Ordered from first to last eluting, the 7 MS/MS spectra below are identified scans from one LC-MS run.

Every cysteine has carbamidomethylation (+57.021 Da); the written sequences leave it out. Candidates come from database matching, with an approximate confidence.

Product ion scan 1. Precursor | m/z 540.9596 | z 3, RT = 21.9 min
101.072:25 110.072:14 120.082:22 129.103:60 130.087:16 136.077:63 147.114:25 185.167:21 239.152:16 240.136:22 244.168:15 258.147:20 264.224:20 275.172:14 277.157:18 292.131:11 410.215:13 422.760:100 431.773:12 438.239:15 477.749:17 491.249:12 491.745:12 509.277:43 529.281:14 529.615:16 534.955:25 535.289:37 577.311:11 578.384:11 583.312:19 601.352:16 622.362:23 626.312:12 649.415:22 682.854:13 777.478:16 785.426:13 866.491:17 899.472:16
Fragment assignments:
y1+	147.114
y2+	275.172
y3+	438.239
y4+	509.277
y5+	622.362
y6+	785.426
y7+	899.472
y10++	626.312
y11++	682.854
y1-H2O+	129.103
y1-NH3+	130.087
y2-NH3+	258.147
b2-H2O+	239.152
b2-NH3+	240.136
b2-H2O++	120.082
b5-NH3+	577.311
b7-NH3++	410.215
b8-H2O++	491.249
b8-NH3++	491.745
b10-H2O++	583.312
a1+	101.072
prec-H2O+++	534.955
prec-NH3+++	535.289
internal YI	277.157
internal YQ	292.131
imm(H)	110.072
imm(Y)	136.077
Sequence: QKISHQNYIAYQK
How sure: near certain

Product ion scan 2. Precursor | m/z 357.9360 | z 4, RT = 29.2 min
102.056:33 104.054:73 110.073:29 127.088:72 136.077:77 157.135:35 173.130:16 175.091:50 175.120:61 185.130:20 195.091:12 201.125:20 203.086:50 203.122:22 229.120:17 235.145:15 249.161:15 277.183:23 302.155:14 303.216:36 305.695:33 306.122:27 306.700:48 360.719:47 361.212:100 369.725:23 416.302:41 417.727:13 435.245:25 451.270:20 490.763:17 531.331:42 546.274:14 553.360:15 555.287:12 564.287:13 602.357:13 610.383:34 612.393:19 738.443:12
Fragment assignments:
y1+	175.120
y2+	303.216
y3+	416.302
y4+	553.360
y4++	277.183
y5+	610.383
y5++	305.695
y6+	738.443
y6++	369.725
y7++	435.245
y9++	564.287
b2+	203.086
b3+	302.155
y6-NH3++	361.212
y8-H2O++	490.763
y9-H2O++	555.287
a2+	175.091
internal GH	195.091
internal VE-CO	201.125
internal VE	229.120
imm(E)	102.056
imm(M)	104.054
imm(H)	110.073
Sequence: AMVEEMQGHLKR
How sure: near certain

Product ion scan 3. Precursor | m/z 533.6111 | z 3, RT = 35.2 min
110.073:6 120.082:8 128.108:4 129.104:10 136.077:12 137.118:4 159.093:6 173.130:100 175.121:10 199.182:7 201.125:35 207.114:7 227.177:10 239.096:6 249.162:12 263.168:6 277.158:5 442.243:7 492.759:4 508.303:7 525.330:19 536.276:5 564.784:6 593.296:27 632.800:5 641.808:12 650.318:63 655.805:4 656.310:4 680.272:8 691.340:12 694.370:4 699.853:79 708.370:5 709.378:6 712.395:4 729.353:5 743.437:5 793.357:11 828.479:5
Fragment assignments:
y1+	175.121
y4+	525.330
y4++	263.168
y8++	492.759
y9++	536.276
y10++	564.784
y11++	593.296
y12++	650.318
y13++	699.853
b2+	201.125
y4-NH3+	508.303
y6-NH3+	694.370
y12-NH3++	641.808
y13-NH3++	691.340
a2+	173.130
imm(W)	159.093
Sequence: SIVNGGSWSGEPPRR
How sure: near certain

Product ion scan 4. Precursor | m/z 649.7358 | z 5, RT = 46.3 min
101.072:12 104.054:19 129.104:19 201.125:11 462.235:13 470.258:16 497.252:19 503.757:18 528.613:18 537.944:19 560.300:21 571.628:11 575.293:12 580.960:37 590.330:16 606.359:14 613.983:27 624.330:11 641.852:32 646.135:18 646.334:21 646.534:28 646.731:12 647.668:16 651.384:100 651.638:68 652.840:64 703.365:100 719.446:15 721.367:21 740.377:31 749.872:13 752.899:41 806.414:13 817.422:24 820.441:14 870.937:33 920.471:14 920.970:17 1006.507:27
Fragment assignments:
y4+	462.235
y5+	590.330
y6+	721.367
y7+	820.441
y9+	1006.507
y9++	503.757
y10++	560.300
y11++	624.330
y12++	652.840
y13++	703.365
y14++	752.899
y15++	817.422
b4+	497.252
b6+	740.377
b8++	470.258
b14++	749.872
b15++	806.414
b15+++	537.944
b16++	870.937
b16+++	580.960
b17++	920.471
b17+++	613.983
b18+++	647.668
prec-H2O^5	646.135
prec-NH3^5	646.334
internal SL	201.125
imm(Q)	101.072
imm(M)	104.054
prec-NH3^5 isotope	646.534
prec-NH3^5 2nd isotope	646.731
b17++ isotope	920.970
Sequence: RPQDKDAKGDKDGSLEVTGQLGEVMKESAR
How sure: near certain

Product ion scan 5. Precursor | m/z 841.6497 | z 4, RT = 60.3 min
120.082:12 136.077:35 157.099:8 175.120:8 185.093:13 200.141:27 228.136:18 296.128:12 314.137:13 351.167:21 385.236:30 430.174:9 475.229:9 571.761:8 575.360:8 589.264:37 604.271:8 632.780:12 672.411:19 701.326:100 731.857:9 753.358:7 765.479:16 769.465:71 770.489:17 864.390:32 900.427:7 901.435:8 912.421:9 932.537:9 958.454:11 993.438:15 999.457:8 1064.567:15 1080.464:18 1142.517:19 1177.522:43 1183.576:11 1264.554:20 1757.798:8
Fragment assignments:
y1+	175.120
y4+	475.229
y5+	604.271
y6+	701.326
y6++	351.167
y7+	864.390
y8+	993.438
y9+	1080.464
y10+	1177.522
y10++	589.264
y11+	1264.554
y11++	632.780
b2+	228.136
b16++	901.435
b17++	958.454
b7-NH3+	753.358
b8-NH3+	900.427
b11-NH3+	1183.576
a2+	200.141
internal SP-CO	157.099
internal SP	185.093
internal PSE-H2O	296.128
internal PSE	314.137
internal NNSN	430.174
imm(F)	120.082
imm(Y)	136.077
Sequence: NLNNSNLFSPVNRDSENLASPSEYPENGER
How sure: very likely

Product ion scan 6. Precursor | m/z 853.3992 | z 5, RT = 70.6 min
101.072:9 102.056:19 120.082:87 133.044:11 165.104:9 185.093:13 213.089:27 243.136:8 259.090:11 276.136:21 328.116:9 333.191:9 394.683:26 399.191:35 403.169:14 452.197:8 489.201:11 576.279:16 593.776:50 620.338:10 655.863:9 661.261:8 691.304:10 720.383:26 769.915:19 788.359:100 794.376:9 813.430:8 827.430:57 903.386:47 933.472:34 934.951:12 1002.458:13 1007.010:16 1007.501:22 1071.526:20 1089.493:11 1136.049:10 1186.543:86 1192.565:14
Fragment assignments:
y3+	333.191
y5+	576.279
y6+	691.304
y7+	788.359
y7++	394.683
y8+	903.386
y8++	452.197
y9+	1002.458
y10+	1089.493
y11+	1186.543
y11++	593.776
b11++	620.338
b12++	655.863
b13++	720.383
b14++	769.915
b15++	827.430
b17++	933.472
b18++	1007.010
b19++	1071.526
b20++	1136.049
internal PS	185.093
internal DP	213.089
internal LE	243.136
internal FQ	276.136
internal DPD	328.116
internal PSVD	399.191
internal ECL	403.169
internal PDFE	489.201
imm(Q)	101.072
imm(E)	102.056
imm(F)	120.082
imm(C(cam))	133.044
Sequence: FKHLATGHYLAAEVDPDFEEECLEFQPSVDPDQDASR
How sure: very likely

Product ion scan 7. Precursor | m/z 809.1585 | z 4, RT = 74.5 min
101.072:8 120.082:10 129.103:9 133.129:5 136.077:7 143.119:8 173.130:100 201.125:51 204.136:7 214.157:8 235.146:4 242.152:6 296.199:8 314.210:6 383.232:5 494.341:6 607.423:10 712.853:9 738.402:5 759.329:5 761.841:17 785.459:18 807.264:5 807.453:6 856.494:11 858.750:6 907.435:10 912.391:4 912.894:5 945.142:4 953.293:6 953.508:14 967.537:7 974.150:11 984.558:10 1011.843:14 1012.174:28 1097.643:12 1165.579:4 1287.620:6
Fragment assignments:
y2+	204.136
y7+	785.459
y8+	856.494
y9+	984.558
y10+	1097.643
y23+++	907.435
y24+++	945.142
y25+++	974.150
y26+++	1011.843
b2+	201.125
b3+	314.210
y1-H2O+	129.103
y9-NH3+	967.537
b3-H2O+	296.199
b4-H2O+	383.232
a2+	173.130
internal IQ-CO	214.157
internal IQ	242.152
imm(Q)	101.072
imm(F)	120.082
y26+++ isotope	1012.174
Sequence: TVLSLFDEEEDKMEDQNIIQAPQKEVGK
How sure: very likely

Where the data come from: Sample species: Homo sapiens. The sample: extract: whole proteome; method: triplex SILAC (light/medium/heavy), basic reversed-phase fractionation, Q Exactive; silac mix: light lenalidomide 1 uM, medium lenalidomide 10 uM, heavy DMSO; fraction: 01. Enzyme used for proteolysis: trypsin. Fragmentation was done with HCD.